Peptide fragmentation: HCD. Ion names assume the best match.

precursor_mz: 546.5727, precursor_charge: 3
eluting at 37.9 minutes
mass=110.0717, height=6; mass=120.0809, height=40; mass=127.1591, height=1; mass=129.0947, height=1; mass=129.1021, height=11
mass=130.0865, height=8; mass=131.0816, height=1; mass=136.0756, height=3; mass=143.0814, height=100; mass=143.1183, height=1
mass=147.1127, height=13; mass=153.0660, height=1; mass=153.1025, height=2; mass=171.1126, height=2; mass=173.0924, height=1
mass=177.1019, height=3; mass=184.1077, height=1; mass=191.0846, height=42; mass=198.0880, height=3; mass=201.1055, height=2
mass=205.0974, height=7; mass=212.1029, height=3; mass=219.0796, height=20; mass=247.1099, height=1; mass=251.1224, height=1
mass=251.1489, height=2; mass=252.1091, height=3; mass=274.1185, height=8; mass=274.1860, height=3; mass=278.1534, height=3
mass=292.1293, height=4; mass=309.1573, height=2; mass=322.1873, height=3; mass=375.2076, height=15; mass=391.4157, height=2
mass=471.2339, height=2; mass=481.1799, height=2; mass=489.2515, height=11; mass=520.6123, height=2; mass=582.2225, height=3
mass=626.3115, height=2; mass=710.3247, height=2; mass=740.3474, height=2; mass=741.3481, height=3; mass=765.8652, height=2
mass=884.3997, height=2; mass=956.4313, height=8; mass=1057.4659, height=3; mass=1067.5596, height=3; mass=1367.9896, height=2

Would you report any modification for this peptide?
No modification to report.

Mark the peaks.
191.0846 -> a2, 120.0809 -> immonium F, 219.0796 -> b2, 375.2076 -> y3, 147.1127 -> y1, 489.2515 -> y4, 129.1021 -> y1-H2O, 956.4313 -> y8, 130.0865 -> y1-NH3, 274.1185 -> internal FGS-H2O, 205.0974 -> internal FG, 110.0717 -> immonium H, 292.1293 -> internal FGS, 278.1534 -> y2, 252.1091 -> internal NH, 177.1019 -> internal FG-CO, 212.1029 -> internal NP, 1057.4659 -> y9, 626.3115 -> y5, 481.1799 -> internal DNHN, 740.3474 -> y6, 710.3247 -> y13^2, 184.1077 -> internal NP-CO, 173.0924 -> internal AT

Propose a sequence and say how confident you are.
- SMFGSATTDNHNPMK - 99%

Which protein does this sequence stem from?
mRNA export factor RAE1 (RAE1, P78406), residues 16 to 30.

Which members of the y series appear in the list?
y1, y2, y3, y4, y5, y6, y8, y9 and y13.